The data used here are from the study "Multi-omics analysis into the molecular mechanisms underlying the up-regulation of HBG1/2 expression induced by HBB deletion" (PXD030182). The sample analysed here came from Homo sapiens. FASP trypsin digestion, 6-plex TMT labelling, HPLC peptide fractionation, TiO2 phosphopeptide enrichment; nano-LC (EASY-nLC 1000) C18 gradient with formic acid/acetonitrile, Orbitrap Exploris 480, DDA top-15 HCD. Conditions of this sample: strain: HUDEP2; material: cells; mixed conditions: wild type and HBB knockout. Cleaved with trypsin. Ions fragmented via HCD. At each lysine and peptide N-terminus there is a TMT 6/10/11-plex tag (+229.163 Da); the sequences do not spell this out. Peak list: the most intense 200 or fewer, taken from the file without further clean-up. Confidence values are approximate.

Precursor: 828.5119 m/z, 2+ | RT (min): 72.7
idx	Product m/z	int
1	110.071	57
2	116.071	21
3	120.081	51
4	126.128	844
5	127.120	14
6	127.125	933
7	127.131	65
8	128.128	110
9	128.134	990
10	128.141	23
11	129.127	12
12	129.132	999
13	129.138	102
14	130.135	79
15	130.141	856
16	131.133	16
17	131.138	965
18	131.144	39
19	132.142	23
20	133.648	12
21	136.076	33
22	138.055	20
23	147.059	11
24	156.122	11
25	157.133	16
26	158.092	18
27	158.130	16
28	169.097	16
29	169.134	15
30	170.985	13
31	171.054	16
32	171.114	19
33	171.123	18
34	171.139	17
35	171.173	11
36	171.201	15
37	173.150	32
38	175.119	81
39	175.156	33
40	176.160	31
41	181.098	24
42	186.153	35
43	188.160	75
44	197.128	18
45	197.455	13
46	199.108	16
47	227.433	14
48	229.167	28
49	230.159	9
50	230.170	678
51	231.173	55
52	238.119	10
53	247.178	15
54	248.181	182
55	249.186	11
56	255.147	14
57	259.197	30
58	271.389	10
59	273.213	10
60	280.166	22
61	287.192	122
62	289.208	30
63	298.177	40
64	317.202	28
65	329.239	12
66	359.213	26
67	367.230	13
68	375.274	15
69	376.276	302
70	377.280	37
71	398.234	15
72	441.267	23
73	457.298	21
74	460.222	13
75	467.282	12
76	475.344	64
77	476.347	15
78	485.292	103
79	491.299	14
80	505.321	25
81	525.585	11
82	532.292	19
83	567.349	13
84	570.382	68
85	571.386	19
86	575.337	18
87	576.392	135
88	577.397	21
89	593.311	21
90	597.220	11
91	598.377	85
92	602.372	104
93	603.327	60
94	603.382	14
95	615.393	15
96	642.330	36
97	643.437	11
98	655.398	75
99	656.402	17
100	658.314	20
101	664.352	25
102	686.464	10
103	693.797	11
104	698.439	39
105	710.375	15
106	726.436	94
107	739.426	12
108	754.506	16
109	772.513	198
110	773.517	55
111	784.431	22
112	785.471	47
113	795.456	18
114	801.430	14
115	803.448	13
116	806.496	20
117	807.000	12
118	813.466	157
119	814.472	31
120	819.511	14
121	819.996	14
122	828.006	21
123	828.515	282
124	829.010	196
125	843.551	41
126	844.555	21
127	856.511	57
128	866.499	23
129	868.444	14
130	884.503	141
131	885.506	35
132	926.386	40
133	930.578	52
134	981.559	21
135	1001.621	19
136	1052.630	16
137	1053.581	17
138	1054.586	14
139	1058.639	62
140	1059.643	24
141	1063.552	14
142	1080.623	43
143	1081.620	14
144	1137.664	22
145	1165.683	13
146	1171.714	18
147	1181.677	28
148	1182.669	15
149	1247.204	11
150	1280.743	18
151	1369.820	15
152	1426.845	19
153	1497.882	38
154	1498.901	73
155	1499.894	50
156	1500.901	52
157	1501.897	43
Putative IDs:
- GPTLGASAPVTVK (99%)
Mods: only the fixed ones | Monoisotopic mass: 1655.0024 Da | Bonds covered: 11 of 12 | Protein's organism: Homo sapiens | Order taken from the database: P2-T3
Annotation:
376.28 y1+ +K
475.34 y2+ +V
576.39 y3+ +T
772.51 y5+ +PV
843.55 y6+ +A
930.58 y7+ +S
1001.62 y8+ +A
1058.64 y9+ +G
1369.82 y12+ +PTL
287.19 b1+ +G
485.29 b3+ +PT
598.38 b4+ +L
655.40 b5+ +G
726.44 b6+ +A
813.47 b7+ +S
884.50 b8+ +A
981.56 b9+ +P
1080.62 b10+ +V
1181.68 b11+ +T
1280.74 b12+ +V
754.51 y5-H2O+
467.28 b3-H2O+
795.46 b7-H2O+
866.50 b8-H2O+
259.20 a1+
457.30 a3+
570.38 a4+
698.44 a6+
785.47 a7+
856.51 a8+
1052.63 a10+
819.51 p-H2O++
820.00 p-NH3++
169.10 internal AP
169.13 internal PV-CO
171.11 internal LG
181.10 internal PT-H2O
197.13 internal PV
199.11 internal PT
280.17 internal PVT-H2O
298.18 internal PVT
230.17 intact tag
126.13 reporter
127.12 reporter
127.13 reporter
127.13 reporter
128.13 reporter
128.13 reporter
128.14 reporter
129.13 reporter
129.13 reporter
129.14 reporter
130.14 reporter
130.14 reporter
131.13 reporter
131.14 reporter
131.14 reporter
132.14 reporter isotope
231.17 intact tag isotope
377.28 y1+ isotope
476.35 y2+ isotope
571.39 a4+ isotope
577.40 y3+ isotope
656.40 b5+ isotope
773.52 y5+ isotope
814.47 b7+ isotope
844.56 y6+ isotope
885.51 b8+ isotope
1059.64 y9+ isotope
1081.62 b10+ isotope